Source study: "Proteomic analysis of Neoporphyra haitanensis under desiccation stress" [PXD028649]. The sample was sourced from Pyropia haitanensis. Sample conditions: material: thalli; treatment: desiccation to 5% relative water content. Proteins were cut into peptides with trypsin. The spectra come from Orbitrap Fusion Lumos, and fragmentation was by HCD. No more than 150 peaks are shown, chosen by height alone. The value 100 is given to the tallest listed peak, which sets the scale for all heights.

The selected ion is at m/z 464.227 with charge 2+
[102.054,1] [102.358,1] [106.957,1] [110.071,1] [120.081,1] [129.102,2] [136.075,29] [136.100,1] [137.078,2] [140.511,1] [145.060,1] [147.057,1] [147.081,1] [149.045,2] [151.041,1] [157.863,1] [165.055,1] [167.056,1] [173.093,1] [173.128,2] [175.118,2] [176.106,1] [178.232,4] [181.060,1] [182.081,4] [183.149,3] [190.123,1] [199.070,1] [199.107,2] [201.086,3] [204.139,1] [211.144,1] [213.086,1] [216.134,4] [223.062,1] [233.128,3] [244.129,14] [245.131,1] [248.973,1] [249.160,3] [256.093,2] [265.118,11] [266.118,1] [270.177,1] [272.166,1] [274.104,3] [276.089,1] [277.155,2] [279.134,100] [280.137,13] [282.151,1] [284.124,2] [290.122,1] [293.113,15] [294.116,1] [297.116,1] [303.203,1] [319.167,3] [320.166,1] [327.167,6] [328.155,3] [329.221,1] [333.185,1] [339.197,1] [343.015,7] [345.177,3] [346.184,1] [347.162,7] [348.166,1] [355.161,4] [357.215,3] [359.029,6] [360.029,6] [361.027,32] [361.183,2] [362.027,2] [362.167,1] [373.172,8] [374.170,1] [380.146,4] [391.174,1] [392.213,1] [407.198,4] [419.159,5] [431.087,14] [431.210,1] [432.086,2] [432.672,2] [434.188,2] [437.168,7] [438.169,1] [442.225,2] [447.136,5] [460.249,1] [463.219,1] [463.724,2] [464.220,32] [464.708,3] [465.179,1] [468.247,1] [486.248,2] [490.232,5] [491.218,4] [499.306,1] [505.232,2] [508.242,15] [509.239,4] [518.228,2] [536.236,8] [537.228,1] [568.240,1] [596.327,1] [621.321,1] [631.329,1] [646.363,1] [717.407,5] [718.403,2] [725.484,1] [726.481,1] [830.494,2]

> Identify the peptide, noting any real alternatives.
YESGVIPY, secure

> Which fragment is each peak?
m/z 182.081: y1
m/z 279.134: y2
m/z 293.113: b2
m/z 380.146: b3
m/z 437.168: b4
m/z 536.236: b5
m/z 419.159: b4-H2O
m/z 518.228: b5-H2O
m/z 265.118: a2
m/z 508.242: a5
m/z 145.060: internal SG
m/z 183.149: internal IP-CO
m/z 211.144: internal IP
m/z 244.129: internal SGV
m/z 256.093: internal ESG-H2O
m/z 274.104: internal ESG
m/z 357.215: internal SGVI
m/z 373.172: internal ESGV
m/z 102.054: imm(E)
m/z 136.075: imm(Y)
m/z 137.078: imm(Y) 13C
m/z 245.131: internal SGV 13C
m/z 280.137: y2 13C
m/z 294.116: b2 13C
m/z 438.169: b4 13C

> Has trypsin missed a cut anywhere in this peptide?
It has none.

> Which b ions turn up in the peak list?
b2, b3, b4 and b5.

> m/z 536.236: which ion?
m/z 536.236 = b5; the first 5 residues (YESGV), charge 1+.

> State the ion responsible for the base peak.
Identity of m/z 279.134: y2 - the last 2 residues (PY), charge 1+.